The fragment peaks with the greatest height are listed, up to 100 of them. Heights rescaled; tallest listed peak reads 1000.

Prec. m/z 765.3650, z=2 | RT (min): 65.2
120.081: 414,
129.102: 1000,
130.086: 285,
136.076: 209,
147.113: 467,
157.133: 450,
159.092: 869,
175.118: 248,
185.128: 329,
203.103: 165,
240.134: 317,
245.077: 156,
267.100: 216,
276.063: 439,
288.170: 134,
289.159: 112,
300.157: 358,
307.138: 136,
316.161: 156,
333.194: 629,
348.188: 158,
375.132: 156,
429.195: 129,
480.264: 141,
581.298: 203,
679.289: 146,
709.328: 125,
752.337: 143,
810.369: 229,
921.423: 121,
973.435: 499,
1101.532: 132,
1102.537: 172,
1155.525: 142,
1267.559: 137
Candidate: IADEKYNDTFWK - 0.99
Formula: C71H100N16O22
Calculated mass: 1528.7198 Da
Matched intensity: 70%
Bonds covered: 9 of 11
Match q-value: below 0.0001
Observed mass: 1528.715 Da
Residues whose order the peaks leave open: I1-A2, N7-D8
Assigned peaks: y1-H2O = 129.10, Imm-W = 159.09, y2 = 333.19, y7 = 973.44, y1 = 147.11, a2 = 157.13, Imm-F = 120.08, b3 = 300.16, b2 = 185.13, y1-NH3 = 130.09, y6 = 810.37, Imm-Y = 136.08, y4 = 581.30, y8 iso1 = 1102.54, internal DE = 245.08, y2-NH3 = 316.16, y3 = 480.26, y8 = 1101.53, b4 = 429.20

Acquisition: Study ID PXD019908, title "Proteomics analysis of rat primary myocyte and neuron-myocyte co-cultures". The biological material was derived from Rattus norvegicus. The enzyme used for digestion was trypsin. The instrument was Q Exactive.